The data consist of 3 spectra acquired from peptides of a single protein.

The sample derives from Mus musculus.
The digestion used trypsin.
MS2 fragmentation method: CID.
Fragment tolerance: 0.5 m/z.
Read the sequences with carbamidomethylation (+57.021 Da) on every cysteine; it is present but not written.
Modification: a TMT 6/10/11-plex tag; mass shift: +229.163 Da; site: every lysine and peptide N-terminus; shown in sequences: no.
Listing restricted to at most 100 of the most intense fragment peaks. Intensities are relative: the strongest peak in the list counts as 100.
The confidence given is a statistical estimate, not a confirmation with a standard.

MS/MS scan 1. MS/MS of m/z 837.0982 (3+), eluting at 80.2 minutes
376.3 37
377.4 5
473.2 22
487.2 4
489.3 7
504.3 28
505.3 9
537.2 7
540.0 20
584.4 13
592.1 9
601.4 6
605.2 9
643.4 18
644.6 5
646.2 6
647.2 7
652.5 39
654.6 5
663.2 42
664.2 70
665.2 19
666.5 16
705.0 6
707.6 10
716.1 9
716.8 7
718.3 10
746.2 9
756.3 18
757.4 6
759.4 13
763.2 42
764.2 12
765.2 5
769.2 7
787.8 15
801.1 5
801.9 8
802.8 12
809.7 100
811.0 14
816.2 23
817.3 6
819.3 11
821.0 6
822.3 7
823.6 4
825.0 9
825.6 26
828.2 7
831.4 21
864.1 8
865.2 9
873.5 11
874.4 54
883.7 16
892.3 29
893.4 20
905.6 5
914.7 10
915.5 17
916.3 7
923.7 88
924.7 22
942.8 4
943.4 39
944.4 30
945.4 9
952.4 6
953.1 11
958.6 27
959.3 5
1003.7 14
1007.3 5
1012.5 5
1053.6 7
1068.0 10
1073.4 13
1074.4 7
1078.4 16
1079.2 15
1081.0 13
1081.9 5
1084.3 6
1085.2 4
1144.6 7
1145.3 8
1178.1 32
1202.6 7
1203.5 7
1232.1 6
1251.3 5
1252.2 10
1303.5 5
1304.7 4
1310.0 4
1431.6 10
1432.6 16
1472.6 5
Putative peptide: TNFAPALEETQWEVCQK (99%)
Ion assignments:
m/z 376.3: y1
m/z 377.4: y1 isotope
m/z 487.2: y2-NH3
m/z 504.3: y2
m/z 505.3: y2 isotope
m/z 537.2: b8++
m/z 592.1: b3
m/z 643.4: b10-H2O++
m/z 647.2: y3-NH3
m/z 652.5: b10++
m/z 663.2: b4
m/z 664.2: y3
m/z 665.2: y3 isotope
m/z 746.2: y4-NH3
m/z 763.2: y4
m/z 764.2: y4 isotope
m/z 809.7: b12++
m/z 892.3: y5
m/z 893.4: y5 isotope
m/z 923.7: y13++ or b14++
m/z 1003.7: b15++
m/z 1073.4: b8
m/z 1074.4: b8 isotope
m/z 1078.4: y6
m/z 1081.0: y16-H2O++
m/z 1202.6: b9
m/z 1303.5: b10
m/z 1431.6: b11

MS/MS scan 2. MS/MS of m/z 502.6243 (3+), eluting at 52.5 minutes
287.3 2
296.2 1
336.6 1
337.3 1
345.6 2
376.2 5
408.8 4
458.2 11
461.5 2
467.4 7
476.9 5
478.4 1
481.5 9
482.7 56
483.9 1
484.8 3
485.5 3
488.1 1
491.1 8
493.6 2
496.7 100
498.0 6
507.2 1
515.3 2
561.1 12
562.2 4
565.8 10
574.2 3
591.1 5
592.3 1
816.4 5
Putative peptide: ESQLEVNTK (99%)
Ion assignments:
m/z 376.2: y1
m/z 408.8: b5++
m/z 496.7: prec-H2O+++
m/z 565.8: b8++
m/z 591.1: y3
m/z 592.3: y3 isotope
m/z 816.4: b5

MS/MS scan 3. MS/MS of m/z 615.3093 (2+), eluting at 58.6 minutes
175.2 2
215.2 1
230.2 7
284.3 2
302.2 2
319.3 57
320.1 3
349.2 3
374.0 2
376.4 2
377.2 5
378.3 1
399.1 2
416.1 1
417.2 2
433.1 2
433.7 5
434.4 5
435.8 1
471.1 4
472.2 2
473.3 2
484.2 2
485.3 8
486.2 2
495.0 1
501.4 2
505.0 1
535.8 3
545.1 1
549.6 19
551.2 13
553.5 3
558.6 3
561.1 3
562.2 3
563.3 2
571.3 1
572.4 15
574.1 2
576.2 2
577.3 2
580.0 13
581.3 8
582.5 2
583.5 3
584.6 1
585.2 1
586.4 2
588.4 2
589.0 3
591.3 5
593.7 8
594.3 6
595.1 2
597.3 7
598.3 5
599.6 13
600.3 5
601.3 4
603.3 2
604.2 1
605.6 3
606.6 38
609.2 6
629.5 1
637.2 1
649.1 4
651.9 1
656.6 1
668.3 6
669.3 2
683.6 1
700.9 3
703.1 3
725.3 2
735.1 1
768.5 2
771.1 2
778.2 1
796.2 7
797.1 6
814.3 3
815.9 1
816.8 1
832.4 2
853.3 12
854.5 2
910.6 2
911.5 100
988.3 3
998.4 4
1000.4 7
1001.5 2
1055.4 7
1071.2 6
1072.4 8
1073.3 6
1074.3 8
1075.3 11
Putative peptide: FGFSQDSGR (99%)
Ion assignments:
m/z 319.3: y3
m/z 349.2: a1
m/z 377.2: b1
m/z 378.3: b1 isotope
m/z 581.3: b3
m/z 606.6: prec-H2O++
m/z 649.1: y6
m/z 668.3: b4
m/z 669.3: b4 isotope
m/z 853.3: y8
m/z 911.5: b6
m/z 998.4: b7
m/z 1055.4: b8

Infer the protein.
Leucine zipper putative tumor suppressor 1 (Lzts1, P60853).

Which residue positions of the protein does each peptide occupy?
FGFSQDSGR (44-52), TNFAPALEETQWEVCQK (369-385), ESQLEVNTK (398-406).

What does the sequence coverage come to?
35 of its 599 residues (6%).